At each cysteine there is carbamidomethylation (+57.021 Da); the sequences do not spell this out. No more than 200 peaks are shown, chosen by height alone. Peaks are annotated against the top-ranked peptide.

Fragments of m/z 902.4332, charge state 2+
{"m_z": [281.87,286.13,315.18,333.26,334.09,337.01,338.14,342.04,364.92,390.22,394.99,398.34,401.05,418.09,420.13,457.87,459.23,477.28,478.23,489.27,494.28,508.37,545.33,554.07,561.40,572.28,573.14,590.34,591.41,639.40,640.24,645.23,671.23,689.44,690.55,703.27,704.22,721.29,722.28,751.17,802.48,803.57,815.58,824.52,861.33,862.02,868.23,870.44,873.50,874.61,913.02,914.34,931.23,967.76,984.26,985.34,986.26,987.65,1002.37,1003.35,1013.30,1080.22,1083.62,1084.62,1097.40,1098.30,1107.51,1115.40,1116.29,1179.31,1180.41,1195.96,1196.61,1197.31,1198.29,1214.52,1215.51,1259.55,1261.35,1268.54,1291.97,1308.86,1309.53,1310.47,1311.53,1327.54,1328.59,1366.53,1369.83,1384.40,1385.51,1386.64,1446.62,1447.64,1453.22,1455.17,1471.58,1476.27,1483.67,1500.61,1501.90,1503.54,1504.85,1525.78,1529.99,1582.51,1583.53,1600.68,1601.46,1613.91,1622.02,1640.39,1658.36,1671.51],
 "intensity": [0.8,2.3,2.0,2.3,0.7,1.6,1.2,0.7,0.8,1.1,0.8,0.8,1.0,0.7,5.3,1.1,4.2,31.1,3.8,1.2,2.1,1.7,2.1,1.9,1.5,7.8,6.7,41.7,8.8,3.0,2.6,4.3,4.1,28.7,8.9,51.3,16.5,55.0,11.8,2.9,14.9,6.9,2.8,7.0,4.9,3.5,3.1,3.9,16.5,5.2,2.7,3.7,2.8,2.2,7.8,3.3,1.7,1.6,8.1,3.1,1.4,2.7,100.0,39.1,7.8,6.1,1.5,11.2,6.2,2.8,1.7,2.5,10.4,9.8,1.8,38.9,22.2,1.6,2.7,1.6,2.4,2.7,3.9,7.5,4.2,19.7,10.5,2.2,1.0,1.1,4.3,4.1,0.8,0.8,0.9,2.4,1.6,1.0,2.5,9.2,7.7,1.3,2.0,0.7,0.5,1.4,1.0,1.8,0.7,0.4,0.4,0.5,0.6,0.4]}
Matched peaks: 333.26 [y3+ +EGK] | 420.13 [y4+ +S] | 477.28 [y5+ +G] | 590.34 [y6+ +I] | 689.44 [y7+ +V] | 802.48 [y8+ +L] | 873.50 [y9+ +A] | 1083.62 [y11+ +PL] | 824.52 [y16++] | 721.29 [b6+] | 931.23 [b8+ +PL] | 1002.37 [b9+ +A] | 1115.40 [b10+ +L] | 1214.52 [b11+ +V] | 1327.54 [b12+ +I] | 459.23 [y5-H2O+] | 572.28 [y6-H2O+] | 703.27 [b6-H2O+] | 914.34 [b8-NH3+] | 1097.40 [b10-H2O+] | 1196.61 [b11-H2O+] | 1309.53 [b12-H2O+] | 478.23 [y5+ isotope] | 591.41 [y6+ isotope] | 690.55 [y7+ isotope] | 722.28 [b6+ isotope] | 803.57 [y8+ isotope] | 874.61 [y9+ isotope] | 1003.35 [b9+ isotope] | 1084.62 [y11+ isotope] | 1098.30 [b10-H2O+ isotope] | 1116.29 [b10+ isotope] | 1215.51 [b11+ isotope] | 1328.59 [b12+ isotope]
Match: [Acetyl]-NMDGNM[Oxidation]PLALVIGSEGK - 45%; or [Acetyl]-NM[Oxidation]DGNMPLALVIGSEGK - 40%
Localization is not certain.
Taxon: Bacillus subtilis

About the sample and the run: Sample source (organism): Bacillus subtilis subsp. subtilis str. 168. Sample conditions: strain: 168; material: cells; medium: LB; extract: anti-FLAG affinity pull-down, in-gel tryptic digest. The protein sample was treated with trypsin for digestion. MS/MS acquired on Q Exactive Plus. MS2 resolution: low (0.5 m/z tolerance).